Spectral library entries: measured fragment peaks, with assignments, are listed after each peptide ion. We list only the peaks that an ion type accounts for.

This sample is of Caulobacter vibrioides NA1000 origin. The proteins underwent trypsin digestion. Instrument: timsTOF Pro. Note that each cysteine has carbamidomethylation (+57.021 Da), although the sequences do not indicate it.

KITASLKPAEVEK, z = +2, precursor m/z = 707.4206
375.224 2 y3
414.279 1 b4
473.306 1 a5
501.301 3 b5
520.311 1 b10++
586.390 1 a6
586.832 7 y11++
596.369 1 b6-H2O
614.378 3 b6
643.380 1 y12++
672.355 12 y6
698.422 1 prec-H2O++
742.479 1 b7
800.455 5 y7
913.537 5 y8
1000.584 1 y9
1039.621 4 b10
1071.607 2 y10
1172.654 6 y11
1267.724 3 b12
1413.833 100 prec
Match confidence: 0.99

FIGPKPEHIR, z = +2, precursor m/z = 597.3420
283.174 1 internal-GPK
288.203 1 y2
425.260 4 y3
467.266 13 y8++
523.804 3 y9++
634.330 1 y5-NH3
651.356 18 y5
762.430 1 y6-NH3
779.458 2 y6
859.476 1 y7-NH3
876.510 4 y7
933.530 12 y8
1193.679 100 prec
Match confidence: 0.99

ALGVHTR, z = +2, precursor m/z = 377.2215
242.151 4 b3
259.141 5 y2-NH3
276.163 19 y2
285.164 3 y5++
294.153 7 internal-GVH
341.703 2 y6++
413.224 36 y3
512.294 15 y4
551.303 5 y5-H2O
552.292 8 y5-NH3
569.311 100 y5
665.367 4 y6-NH3
682.391 6 y6
Match confidence: 0.98

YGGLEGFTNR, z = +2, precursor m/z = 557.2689
221.092 5 b2
228.133 5 internal-GGL
278.111 30 b3
289.144 6 y5-NH3++
353.170 5 y6-H2O++
363.203 21 a4
390.208 8 y3
391.197 8 b4
438.222 5 y8-H2O++
447.227 5 y8++
492.243 22 a5
520.243 7 b5
537.282 13 y4
577.270 5 b6
594.299 100 y5
705.334 7 y6-H2O
706.324 7 b7-H2O
723.343 73 y6
836.430 4 y7
893.448 21 y8
950.468 48 y9
Match confidence: 0.99